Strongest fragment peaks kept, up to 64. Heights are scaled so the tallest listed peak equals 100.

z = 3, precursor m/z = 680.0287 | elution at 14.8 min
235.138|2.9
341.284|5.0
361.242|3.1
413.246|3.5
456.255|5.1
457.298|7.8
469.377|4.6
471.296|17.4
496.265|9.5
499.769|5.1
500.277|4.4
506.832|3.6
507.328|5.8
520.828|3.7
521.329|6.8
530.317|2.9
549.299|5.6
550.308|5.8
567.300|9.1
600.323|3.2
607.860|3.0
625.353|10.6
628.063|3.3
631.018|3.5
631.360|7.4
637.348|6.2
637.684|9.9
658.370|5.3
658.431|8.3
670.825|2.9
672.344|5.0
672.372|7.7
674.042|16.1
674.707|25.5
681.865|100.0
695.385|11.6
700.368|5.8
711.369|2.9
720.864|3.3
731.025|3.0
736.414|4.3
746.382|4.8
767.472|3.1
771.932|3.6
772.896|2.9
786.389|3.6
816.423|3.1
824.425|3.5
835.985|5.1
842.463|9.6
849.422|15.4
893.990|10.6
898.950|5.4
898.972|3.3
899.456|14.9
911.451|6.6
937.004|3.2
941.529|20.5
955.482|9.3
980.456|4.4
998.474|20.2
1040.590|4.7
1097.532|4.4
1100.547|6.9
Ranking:
- KLVKEDEVVSSEKAKDSF (confidence 0.99)
Mods: none
Chemical formula: C89H148N22O32
Monoisotopic mass: 2037.0630 Da
Precursor mass error: +0.6 ppm
Bonds covered: 14 of 17
Cleavage: one end was not made by the enzyme
Order not fixed by the main ion series: K4-E5, D6-E7, D16-S17
Explained peaks:
ion	m/z
y10++	549.299
y5	567.300
b11++	607.860
b12++	672.344
precursor-H2O+++	674.042
y6	695.385
y13++	720.864
b13++	736.414
b14++	771.932
y7	824.425
b15++	835.985
b7	842.463
y15++	849.422
y16++	898.950
y8	911.451
b17++	937.004
b8	941.529
y17++	955.482
y9-H2O	980.456
y9	998.474
b9	1040.590
y10	1097.532

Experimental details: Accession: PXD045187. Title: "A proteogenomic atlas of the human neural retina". Material from Homo sapiens was analysed. Experimental condition: material: neural retina; clinical group: healthy (no visual impairment). The peptides come from proteins digested with chymotrypsin. Tandem mass spectra were obtained on timsTOF Pro 2.